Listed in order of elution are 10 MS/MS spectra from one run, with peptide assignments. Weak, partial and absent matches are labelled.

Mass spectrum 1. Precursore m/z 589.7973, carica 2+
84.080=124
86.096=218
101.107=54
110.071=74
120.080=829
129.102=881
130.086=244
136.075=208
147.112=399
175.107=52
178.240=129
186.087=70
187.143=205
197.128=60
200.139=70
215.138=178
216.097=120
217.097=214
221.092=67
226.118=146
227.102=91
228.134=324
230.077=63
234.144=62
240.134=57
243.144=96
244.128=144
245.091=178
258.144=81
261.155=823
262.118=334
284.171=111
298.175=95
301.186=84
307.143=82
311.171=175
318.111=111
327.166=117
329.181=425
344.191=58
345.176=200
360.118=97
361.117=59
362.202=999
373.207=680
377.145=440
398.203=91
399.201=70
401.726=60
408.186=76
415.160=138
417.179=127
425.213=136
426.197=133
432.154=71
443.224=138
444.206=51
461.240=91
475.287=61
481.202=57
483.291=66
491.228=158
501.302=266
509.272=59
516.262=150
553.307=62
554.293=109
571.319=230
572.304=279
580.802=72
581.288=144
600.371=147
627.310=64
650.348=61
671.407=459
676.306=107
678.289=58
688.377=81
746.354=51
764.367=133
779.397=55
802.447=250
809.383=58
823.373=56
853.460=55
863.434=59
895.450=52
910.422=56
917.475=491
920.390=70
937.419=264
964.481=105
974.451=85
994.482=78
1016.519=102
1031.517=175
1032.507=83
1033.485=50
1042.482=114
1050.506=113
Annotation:
147.112: y1 +K
373.207: y3 +PE
501.302: y4 +K
600.371: y5 +V
671.407: y6 +A
802.447: y7 +M
401.726: y7++
917.475: y8 +D
1031.517: y9 +N
516.262: y9++
262.118: b2 +FN
377.145: b3 +D
678.289: b6 +MAV
129.102: y1-H2O
130.086: y1-NH3
258.144: y2-H2O
483.291: y4-H2O
245.091: b2-NH3
360.118: b3-NH3
581.288: precursor-NH3++
318.111: internal DMA
361.117: internal NDM
417.179: internal DMAV
432.154: internal NDMA
84.080: immonium K-NH3
101.107: immonium K
120.080: immonium F
Sequences that fit: {"FNDMAVKPEK": 0.99}
Mods: none; Calculated mass: 1177.5801 Da; Share of listed intensity explained: 42%; Observed mass: 1177.580 Da; Order taken from the database: P8-E9

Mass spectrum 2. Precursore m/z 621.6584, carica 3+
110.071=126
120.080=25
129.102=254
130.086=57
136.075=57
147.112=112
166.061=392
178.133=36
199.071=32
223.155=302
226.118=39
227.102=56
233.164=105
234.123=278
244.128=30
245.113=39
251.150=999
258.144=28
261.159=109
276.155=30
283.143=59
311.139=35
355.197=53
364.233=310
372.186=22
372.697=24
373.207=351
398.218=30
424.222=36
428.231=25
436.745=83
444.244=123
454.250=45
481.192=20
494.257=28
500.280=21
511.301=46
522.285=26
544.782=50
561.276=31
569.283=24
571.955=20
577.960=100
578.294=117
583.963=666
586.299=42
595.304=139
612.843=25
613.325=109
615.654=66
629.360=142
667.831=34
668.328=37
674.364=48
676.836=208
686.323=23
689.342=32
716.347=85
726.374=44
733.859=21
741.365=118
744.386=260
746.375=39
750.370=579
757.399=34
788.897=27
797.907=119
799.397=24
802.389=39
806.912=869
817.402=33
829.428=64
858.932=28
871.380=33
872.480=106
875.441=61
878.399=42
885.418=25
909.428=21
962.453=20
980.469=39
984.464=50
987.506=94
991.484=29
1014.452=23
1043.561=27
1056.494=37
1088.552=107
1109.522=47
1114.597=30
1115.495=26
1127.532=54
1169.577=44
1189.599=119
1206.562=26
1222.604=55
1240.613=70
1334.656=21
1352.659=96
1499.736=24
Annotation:
147.112: y1 +K
276.155: y2 +E
373.207: y3 +P
444.244: y4 +A
629.360: y6 +GK
744.386: y7 +D
372.697: y7++
872.480: y8 +K
436.745: y8++
987.506: y9 +D
494.257: y9++
1088.552: y10 +T
544.782: y10++
1189.599: y11 +T
595.304: y11++
1352.659: y12 +Y
676.836: y12++
1499.736: y13 +F
750.370: y13++
806.912: y14++ +I
875.441: y15++ +H
583.963: y15+++
251.150: b2 +IH
364.233: b3 +I
511.301: b4 +F
674.364: b5 +Y
991.484: b8 +TTD
858.932: b15++
129.102: y1-H2O
130.086: y1-NH3
258.144: y2-H2O
355.197: y3-H2O
726.374: y7-H2O
428.231: y8-NH3++
586.299: y11-H2O++
1334.656: y12-H2O
667.831: y12-H2O++
668.328: y12-NH3++
741.365: y13-H2O++
797.907: y14-H2O++
757.399: b6-H2O
223.155: a2
615.654: precursor-H2O+++
227.102: internal PE
233.164: internal IF-CO
244.128: internal DK
261.159: internal IF
283.143: internal FY-CO
311.139: internal FY
372.186: internal DGKA
398.218: internal HIF
424.222: internal IFY
481.192: internal YTTD
110.071: immonium H
120.080: immonium F
136.075: immonium Y
Sequences that fit: {"IHIFYTTDKDGKAPEK": 0.99}
Mods: none; Calculated mass: 1861.9574 Da; Share of listed intensity explained: 76%; Observed mass: 1861.953 Da; Order taken from the database: G11-K12

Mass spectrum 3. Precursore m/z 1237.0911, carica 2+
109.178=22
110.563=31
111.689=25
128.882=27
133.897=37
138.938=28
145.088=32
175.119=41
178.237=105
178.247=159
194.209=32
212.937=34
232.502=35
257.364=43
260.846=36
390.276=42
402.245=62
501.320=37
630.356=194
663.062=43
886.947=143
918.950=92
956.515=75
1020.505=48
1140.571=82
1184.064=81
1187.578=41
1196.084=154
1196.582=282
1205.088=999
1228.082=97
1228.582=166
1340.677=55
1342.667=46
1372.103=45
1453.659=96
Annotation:
175.119: y1 +R
402.245: y4 +AGV
630.356: y6 +VE
1020.505: y9 +M[Oxidation]KD
918.950: y16++
1453.659: b13
956.515: y9-CH4SO
1340.677: y13-CH4SO
886.947: y16-CH4SO++
1205.088: precursor-CH4SO++
1228.082: precursor-H2O++
1228.582: precursor-NH3++
Sequences that fit: {"EGHVVDRFEPTADM[Oxidation]KDVEAGVR": 0.60, "other": 0.40}
Observed mass: 2472.168 Da

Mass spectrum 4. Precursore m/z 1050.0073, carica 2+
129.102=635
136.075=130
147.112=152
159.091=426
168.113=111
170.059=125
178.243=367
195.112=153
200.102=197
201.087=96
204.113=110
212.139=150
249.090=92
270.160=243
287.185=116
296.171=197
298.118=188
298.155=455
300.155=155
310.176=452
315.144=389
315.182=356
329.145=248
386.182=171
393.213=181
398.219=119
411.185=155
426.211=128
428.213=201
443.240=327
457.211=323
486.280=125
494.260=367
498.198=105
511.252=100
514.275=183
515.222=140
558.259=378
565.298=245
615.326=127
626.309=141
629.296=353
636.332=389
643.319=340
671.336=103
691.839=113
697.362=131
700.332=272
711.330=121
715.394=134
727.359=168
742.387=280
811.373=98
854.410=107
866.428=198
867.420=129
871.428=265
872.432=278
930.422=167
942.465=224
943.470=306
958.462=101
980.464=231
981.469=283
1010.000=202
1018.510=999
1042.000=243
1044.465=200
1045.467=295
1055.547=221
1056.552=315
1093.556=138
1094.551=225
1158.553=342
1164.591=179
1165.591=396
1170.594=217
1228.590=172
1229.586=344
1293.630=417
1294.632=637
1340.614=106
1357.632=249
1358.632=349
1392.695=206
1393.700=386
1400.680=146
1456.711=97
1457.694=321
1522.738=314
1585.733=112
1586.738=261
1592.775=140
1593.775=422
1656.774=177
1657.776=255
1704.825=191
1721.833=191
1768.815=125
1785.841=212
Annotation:
147.112: y1 +K
310.176: y2 +Y
457.211: y3 +M[Oxidation]
558.259: y4 +T
629.296: y5 +A
700.332: y6 +A
930.422: y8 +TE
1044.465: y9 +N
1228.590: y11 +AL
1357.632: y12 +E
1585.733: y14 +EV
1656.774: y15 +A
315.182: b2 +KW
443.240: b3 +Q
514.275: b4 +A
643.319: b5 +E
742.387: b6 +V
871.428: b7 +E
942.465: b8 +A
1055.547: b9 +L
129.102: y1-H2O
393.213: y3-CH4SO
494.260: y4-CH4SO
565.298: y5-CH4SO
636.332: y6-CH4SO
866.428: y8-CH4SO
980.464: y9-CH4SO
1093.556: y10-CH4SO
1164.591: y11-CH4SO
1293.630: y12-CH4SO
1392.695: y13-CH4SO
1592.775: y15-CH4SO
298.155: b2-NH3
426.211: b3-NH3
854.410: b7-NH3
287.185: a2
486.280: a4
615.326: a5
300.155: internal AEV
329.145: internal QAE
386.182: internal WQA
428.213: internal QAEV
515.222: internal WQAE
136.075: immonium Y
159.091: immonium W
872.432: b7 isotope
981.469: y9-CH4SO isotope
1294.632: y12-CH4SO isotope
1358.632: y12 isotope
1657.776: y15 isotope
Sequences that fit: {"KWQAEVEALNTEAATM[Oxidation]YK": 0.95}
Mods: oxidation on M16; Calculated mass: 2098.0041 Da; Share of listed intensity explained: 54%; Observed mass: 2098.000 Da; Order taken from the database: K1-W2, T11-E12

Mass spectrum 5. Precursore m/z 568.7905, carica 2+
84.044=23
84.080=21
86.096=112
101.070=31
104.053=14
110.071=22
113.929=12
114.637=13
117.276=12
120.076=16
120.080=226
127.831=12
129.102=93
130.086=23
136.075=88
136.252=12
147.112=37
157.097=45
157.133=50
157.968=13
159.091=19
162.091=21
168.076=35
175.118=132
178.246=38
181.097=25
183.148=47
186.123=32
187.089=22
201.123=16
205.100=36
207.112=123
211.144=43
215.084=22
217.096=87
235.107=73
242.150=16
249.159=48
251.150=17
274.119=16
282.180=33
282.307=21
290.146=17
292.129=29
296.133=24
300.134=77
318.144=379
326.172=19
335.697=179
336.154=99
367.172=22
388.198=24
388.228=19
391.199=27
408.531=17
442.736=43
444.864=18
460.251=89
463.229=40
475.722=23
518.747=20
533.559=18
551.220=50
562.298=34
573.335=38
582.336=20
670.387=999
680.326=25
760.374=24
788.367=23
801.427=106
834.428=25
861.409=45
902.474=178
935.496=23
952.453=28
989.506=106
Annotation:
175.118: y1 +R
290.146: y2 +D
460.251: y4 +AV
573.335: y5 +I
670.387: y6 +P
335.697: y6++
801.427: y7 +M
902.474: y8 +T
989.506: y9 +S
235.107: b2 +FS
336.154: b3 +T
442.736: y8-H2O++
217.096: b2-H2O
318.144: b3-H2O
207.112: a2
183.148: internal PI-CO
211.144: internal PI
282.180: internal PIA
86.096: immonium L/I
104.053: immonium M
120.080: immonium F
Sequences that fit: {"FSTMPIAVDR": 0.99}
Mods: none; Calculated mass: 1135.5696 Da; Share of listed intensity explained: 66%; Observed mass: 1135.566 Da; Order taken from the database: A7-V8

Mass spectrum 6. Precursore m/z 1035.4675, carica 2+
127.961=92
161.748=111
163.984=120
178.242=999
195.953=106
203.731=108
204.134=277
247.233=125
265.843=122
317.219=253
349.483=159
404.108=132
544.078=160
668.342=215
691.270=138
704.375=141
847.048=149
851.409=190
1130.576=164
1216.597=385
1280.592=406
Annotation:
204.134: y2 +GK
317.219: y3 +L
704.375: y6 +C[Carbamidomethyl]NI
851.409: y7 +M[Oxidation]
1280.592: y11
691.270: b7
1216.597: y11-CH4SO
Sequences that fit: {"TSMNGEAVSNEVM[Oxidation]C[Carbamidomethyl]NILGK": 0.90}
Mods: oxidation on M13 and carbamidomethylation on C14; Calculated mass: 2068.9228 Da; Share of listed intensity explained: 39%; Observed mass: 2068.920 Da; Order taken from the database: T1-A7, S9-V12, C14-I16, G18-K19

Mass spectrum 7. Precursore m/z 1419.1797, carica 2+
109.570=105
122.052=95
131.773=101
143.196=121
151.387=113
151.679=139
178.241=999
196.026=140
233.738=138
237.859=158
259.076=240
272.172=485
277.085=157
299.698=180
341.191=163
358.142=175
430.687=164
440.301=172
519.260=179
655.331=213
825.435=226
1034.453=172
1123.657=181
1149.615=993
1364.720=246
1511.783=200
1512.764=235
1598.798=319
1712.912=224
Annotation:
341.191: y3 +HGK
655.331: y5 +WQ
825.435: y7 +GI
1149.615: y10 +PNL
1364.720: y12 +SQ
1511.783: y13 +F
1598.798: y14 +S
277.085: b2 +EM[Oxidation]
259.076: b2-H2O
358.142: b3-H2O
Sequences that fit: {"EM[Oxidation]VGSVEQYSLSFSQPNLGIWQHGK": 0.90}
Mods: oxidation on M2; Calculated mass: 2836.3490 Da; Share of listed intensity explained: 42%; Observed mass: 2836.345 Da; Order taken from the database: E1-M2, V3-L11, S14-Q15, P16-L18, G19-I20, W21-Q22, H23-K25

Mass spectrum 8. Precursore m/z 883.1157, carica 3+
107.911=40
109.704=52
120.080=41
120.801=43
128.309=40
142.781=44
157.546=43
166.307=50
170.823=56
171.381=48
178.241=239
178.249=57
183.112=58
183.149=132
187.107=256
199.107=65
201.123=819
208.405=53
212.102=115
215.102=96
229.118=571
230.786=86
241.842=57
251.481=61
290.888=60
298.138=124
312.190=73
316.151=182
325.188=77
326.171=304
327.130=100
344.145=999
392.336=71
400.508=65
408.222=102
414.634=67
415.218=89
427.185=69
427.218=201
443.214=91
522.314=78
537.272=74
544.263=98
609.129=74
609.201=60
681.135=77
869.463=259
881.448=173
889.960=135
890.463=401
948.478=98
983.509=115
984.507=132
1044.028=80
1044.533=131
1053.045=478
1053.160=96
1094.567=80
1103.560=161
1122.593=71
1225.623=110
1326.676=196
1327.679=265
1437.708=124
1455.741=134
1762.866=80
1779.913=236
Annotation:
408.222: y3 +FNK
869.463: y7
983.509: y8 +N
1225.623: y10 +EI
1326.676: y11 +T
889.960: y15++
229.118: b2 +DL
344.145: b3 +D
443.214: b4 +V
544.263: b5 +T
1437.708: y12-NH3
881.448: y15-NH3++
1044.028: y18-NH3++
1094.567: y19-NH3++
948.478: b9-H2O
201.123: a2
316.151: a3
415.218: a4
187.107: internal DV-CO
199.107: internal TP
212.102: internal PN
215.102: internal DV
312.190: internal TPI
325.188: internal PNL
326.171: internal PID
327.130: internal DPN
427.218: internal TPID
120.080: immonium F
984.507: y8 isotope
1044.533: y18-NH3++ isotope
1327.679: y11 isotope
Sequences that fit: {"DLDVTPIDPNLQTEINPNHLFNK": 0.90}
Mods: none; Calculated mass: 2646.3289 Da; Share of listed intensity explained: 63%; Observed mass: 2646.325 Da; Order taken from the database: D1-L2, P6-D8, P9-Q12, E14-I15, P17-L20, F21-K23

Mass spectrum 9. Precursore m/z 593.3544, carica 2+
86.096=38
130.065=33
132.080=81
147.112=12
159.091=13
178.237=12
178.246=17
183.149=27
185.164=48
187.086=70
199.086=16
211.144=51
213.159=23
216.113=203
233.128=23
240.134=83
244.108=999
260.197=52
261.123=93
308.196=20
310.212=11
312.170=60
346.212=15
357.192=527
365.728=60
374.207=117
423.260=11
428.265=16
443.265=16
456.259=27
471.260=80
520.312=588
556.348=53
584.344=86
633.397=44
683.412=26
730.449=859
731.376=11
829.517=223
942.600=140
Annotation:
147.112: y1 +K
260.197: y2 +I
423.260: y3 +Y
520.312: y4 +P
633.397: y5 +L
730.449: y6 +P
365.728: y6++
829.517: y7 +V
942.600: y8 +L
244.108: b2 +GW
357.192: b3 +L
456.259: b4 +V
216.113: a2
428.265: a4
584.344: precursor-H2O++
183.149: internal PL-CO
185.164: internal LV-CO
211.144: internal PL
213.159: internal LV
233.128: internal PY-CO
261.123: internal PY
308.196: internal PLP
310.212: internal LVP
374.207: internal LPY
471.260: internal PLPY
86.096: immonium L/I
159.091: immonium W
Sequences that fit: {"GWLVPLPYIK": 0.99}
Mods: none; Calculated mass: 1184.6958 Da; Share of listed intensity explained: 90%; Observed mass: 1184.694 Da; Order taken from the database: G1-W2

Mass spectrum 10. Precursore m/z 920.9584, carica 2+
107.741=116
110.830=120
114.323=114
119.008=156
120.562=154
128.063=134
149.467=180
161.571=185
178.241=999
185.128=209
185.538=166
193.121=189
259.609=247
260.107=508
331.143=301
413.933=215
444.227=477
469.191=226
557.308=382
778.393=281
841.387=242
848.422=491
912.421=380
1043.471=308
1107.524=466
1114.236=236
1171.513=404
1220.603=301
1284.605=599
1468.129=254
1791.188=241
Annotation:
841.387: y7
912.421: y8 +A
1043.471: y9 +M
1171.513: y10 +Q
1284.605: y11 +I
185.128: b2 +LA
444.227: b4 +MQ
557.308: b5 +I
848.422: y8-CH4SO
1107.524: y10-CH4SO
1220.603: y11-CH4SO
260.107: internal MAG
331.143: internal AMQ
Sequences that fit: {"LAMQIIQMAGM[Oxidation]YLGER": 0.90}
Mods: oxidation on M11; Calculated mass: 1839.9045 Da; Share of listed intensity explained: 55%; Observed mass: 1839.902 Da; Order taken from the database: L1-A2, M3-Q4, G10-R16

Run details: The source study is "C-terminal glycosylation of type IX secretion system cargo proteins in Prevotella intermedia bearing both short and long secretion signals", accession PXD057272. Species: Prevotella intermedia ATCC 25611 = DSM 20706. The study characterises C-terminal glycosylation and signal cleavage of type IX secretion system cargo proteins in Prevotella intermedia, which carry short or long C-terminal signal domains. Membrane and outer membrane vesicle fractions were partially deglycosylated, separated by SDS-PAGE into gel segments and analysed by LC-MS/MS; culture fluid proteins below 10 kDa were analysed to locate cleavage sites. Conditions of this sample: strain: ATCC 25611; medium: brain-heart infusion and tryptic soy broth with hemin, vitamin K and cysteine; time: 24 h growth. The digesting enzyme was trypsin. Instrument: Orbitrap Fusion Lumos; fragmentation: HCD.